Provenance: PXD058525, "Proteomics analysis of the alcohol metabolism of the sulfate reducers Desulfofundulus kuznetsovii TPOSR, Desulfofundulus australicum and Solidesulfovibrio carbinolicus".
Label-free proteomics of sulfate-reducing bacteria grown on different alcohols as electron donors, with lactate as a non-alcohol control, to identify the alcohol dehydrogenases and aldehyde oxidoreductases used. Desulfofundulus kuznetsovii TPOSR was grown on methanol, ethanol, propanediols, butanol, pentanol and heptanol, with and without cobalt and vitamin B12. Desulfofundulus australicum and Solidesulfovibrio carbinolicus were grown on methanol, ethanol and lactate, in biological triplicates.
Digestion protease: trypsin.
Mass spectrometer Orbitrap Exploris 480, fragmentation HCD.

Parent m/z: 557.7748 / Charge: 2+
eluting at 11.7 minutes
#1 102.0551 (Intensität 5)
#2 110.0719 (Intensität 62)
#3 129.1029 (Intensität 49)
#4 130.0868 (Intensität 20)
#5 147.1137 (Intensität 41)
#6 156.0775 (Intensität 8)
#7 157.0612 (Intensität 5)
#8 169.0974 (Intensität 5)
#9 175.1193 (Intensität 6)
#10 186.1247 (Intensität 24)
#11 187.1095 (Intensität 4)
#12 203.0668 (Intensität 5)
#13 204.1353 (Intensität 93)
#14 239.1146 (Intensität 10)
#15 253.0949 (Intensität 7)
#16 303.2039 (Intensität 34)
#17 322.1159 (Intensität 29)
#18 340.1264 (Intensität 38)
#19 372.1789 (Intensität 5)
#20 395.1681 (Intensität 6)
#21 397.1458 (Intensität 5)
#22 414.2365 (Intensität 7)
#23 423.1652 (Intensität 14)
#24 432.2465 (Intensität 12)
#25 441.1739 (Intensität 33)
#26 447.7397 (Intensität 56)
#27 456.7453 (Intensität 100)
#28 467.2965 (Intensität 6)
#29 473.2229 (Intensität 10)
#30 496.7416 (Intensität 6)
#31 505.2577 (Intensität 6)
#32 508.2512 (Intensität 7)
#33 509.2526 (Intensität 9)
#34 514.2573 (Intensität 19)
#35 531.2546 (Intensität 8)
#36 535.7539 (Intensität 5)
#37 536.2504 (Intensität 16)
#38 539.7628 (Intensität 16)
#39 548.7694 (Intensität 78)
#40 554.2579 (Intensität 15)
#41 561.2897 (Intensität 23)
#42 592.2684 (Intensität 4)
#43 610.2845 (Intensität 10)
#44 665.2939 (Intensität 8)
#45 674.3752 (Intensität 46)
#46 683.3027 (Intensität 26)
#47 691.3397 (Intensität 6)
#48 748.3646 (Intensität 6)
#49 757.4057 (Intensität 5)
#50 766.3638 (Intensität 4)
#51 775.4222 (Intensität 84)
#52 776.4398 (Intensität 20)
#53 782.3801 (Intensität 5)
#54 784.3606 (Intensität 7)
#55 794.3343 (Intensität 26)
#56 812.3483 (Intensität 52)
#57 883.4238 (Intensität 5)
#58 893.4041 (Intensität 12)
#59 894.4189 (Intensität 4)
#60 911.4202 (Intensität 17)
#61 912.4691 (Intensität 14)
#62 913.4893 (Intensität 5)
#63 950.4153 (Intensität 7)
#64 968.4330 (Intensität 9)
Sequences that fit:
* SDHTLEEVGK: 99%
Molecular formula: C46H75N13O19 | Intensity explained: 86% | Backbone bonds with an ion: 9 of 9 | Measured neutral mass: 1113.535 Da
Fragment matches:
102.06 imm(E)
110.07 imm(H)
129.10 y1-H2O
130.09 y1-NH3
147.11 y1
186.12 y2-H2O
187.11 y2-NH3
203.07 b2
204.14 y2
239.11 int HT
253.09 int DH
303.20 y3
322.12 b3-H2O
340.13 b3
372.18 int LEE
414.24 y4-H2O
423.17 b4-H2O
432.25 y4
441.17 b4
447.74 y8-H2O++
456.75 y8++
473.22 int TLEE
505.26 y9-H2O++
514.26 y9++
536.25 b5-H2O
548.77 precursor-H2O++
554.26 b5
561.29 y5
665.29 b6-H2O
674.38 y6
683.30 b6
757.41 y7-H2O
775.42 y7
794.33 b7-H2O
812.35 b7
883.42 a8
893.40 b8-H2O
911.42 b8
950.42 b9-H2O
968.43 b9